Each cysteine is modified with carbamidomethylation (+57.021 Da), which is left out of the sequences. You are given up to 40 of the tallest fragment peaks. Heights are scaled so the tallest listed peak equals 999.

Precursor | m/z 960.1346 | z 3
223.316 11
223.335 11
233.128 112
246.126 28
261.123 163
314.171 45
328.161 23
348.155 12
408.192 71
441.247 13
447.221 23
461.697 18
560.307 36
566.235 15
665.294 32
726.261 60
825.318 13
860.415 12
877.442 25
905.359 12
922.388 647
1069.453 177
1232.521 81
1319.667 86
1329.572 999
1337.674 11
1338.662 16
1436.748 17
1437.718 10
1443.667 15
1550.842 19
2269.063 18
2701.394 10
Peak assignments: 566.235 y5, 726.261 y6, 922.388 y8, 461.697 y8++, 1069.453 y9, 1232.521 y10, 1329.572 y11, 665.294 y11++, 314.171 b3, 560.307 b5, 860.415 b8, 1337.674 b12, 1436.748 b13, 905.359 y8-NH3, 1319.667 b12-H2O, 233.128 internal PY-CO, 261.123 internal PY, 348.155 internal AEF, 408.192 internal PYF, 447.221 internal AEFV
Suggested sequence: IAEFVGQDKYVSVLPYFPVCSSCGR
Reliability: 99%
Close rivals: n/a
Modifications: only the fixed ones | Theoretical neutral mass: 2877.3830 Da | Error: -0.3 ppm | Backbone bonds with an ion: 11 of 24 | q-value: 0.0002 | Source protein: Lysine--tRNA ligase (lysS, A0A060HGF0) | Position in protein: 175-199 | Neutral mass: 2877.382 Da | Order not fixed by the main ion series: I1-E3, F4-V5, G6-D8, K9-S12, P18-V19, S21-R25

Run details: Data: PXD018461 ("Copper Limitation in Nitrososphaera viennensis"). Species sampled: Nitrososphaera viennensis EN76. Sample conditions: strain: EN76; material: cells; treatment: copper limitation (TETA chelator); time: 13 days; extract: TRIzol protein extract. Digestion was done with trypsin. Instrument of acquisition: Q Exactive Plus. Charge deconvolution was applied to those fragments whose charge was readable.